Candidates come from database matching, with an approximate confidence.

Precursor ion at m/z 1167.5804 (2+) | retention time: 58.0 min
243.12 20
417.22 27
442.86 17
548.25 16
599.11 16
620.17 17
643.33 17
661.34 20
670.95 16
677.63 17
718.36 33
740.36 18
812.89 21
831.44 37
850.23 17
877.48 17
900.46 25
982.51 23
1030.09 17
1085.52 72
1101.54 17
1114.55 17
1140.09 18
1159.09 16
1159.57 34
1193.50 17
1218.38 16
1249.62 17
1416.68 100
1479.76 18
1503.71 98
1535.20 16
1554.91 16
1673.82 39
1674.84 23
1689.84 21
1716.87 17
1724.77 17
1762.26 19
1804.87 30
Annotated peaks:
- b4+, 417.22
- b6-H2O+, 643.33
- b6+, 661.34
- b7+, 718.36
- y6+, 740.36
- b8+, 831.44
- b9-H2O+, 900.46
- y9+, 1085.52
- b12+, 1249.62
- y12+, 1416.68
- y13+, 1503.71
- y15+, 1673.82
- y16+, 1804.87
Top candidate: IATMIMGISPAYPFTQDIIHD (very likely)
PTMs: none
Formula: C106H164N24O31S2
Mass error: +1.1 ppm
Cleavages seen: 8 of 20
Neutral mass: 2333.146 Da
Stretches of unproven order: I1-M4, P10-Y12, P13-T15, Q16-D21

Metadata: The sample: run type: standard. Peptides were fragmented with HCD. Source: synthetic peptides.